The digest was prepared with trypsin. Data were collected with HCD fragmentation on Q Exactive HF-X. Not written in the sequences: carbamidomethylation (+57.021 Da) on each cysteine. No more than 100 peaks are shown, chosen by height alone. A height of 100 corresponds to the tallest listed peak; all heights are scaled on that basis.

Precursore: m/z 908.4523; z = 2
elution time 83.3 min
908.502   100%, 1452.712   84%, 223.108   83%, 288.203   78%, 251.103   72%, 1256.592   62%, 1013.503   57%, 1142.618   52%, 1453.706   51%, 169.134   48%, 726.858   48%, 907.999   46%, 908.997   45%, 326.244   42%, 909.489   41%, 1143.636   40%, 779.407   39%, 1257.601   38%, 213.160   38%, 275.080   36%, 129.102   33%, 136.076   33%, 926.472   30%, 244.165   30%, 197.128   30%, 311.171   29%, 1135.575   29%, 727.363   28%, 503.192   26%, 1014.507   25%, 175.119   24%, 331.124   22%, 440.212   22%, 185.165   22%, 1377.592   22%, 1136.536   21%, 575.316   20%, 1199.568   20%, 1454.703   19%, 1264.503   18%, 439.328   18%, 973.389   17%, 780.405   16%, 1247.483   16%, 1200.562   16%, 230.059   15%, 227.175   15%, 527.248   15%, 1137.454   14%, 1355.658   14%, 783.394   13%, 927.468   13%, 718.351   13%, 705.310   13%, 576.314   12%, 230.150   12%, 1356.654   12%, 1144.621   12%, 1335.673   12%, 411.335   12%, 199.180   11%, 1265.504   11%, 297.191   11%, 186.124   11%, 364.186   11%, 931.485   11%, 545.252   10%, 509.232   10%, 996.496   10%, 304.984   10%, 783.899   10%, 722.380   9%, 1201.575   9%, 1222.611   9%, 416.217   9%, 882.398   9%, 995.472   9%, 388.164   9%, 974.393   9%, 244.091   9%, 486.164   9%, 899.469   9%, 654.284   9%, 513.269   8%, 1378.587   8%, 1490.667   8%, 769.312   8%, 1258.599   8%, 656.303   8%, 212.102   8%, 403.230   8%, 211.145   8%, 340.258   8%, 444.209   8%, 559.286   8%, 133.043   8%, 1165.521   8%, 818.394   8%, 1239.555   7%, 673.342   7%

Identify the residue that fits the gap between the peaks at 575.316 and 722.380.
A residue mass of 147.068, that of phenylalanine (F), matches the observed gap of 147.064.

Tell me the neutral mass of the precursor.
Neutral mass: 1814.890 Da; formula: (m/z − 1.00728) × 2.

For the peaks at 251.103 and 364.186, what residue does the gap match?
That is a gap of 113.083, so it matches leucine or isoleucine (L/I) (residue mass 113.084).

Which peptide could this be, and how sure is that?
SYLPVNESFGFTADLR
ID confidence: 0.99

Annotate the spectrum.
1452.71 y13; 223.11 a2; 288.20 y2; 251.10 b2; 1256.59 y11; 1013.50 y9; 1453.71 y13 13C; 726.86 y13^2+; 779.41 y7; 1257.60 y11 13C; 136.08 immonium Y; 926.47 y8; 311.17 int PVN; 727.36 y13^2+ 13C; 1014.51 y9 13C; 175.12 y1; 331.12 int NES; 440.21 int PVNE; 575.32 y5; 1454.70 y13 13C2; 780.41 y7 13C; 527.25 int PVNES; 1355.66 y12; 783.39 y14^2+; 927.47 y8 13C; 718.35 y13-NH3^2+; 576.31 y5 13C; 1356.65 y12 13C; 364.19 b3; 783.90 y14^2+ 13C; 722.38 y6; 1258.60 y11 13C2; 403.23 y3; 1239.56 y11-NH3

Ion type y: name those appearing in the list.
y1, y2, y3, y5, y6, y7, y8, y9, y11, y12, y13 and y14.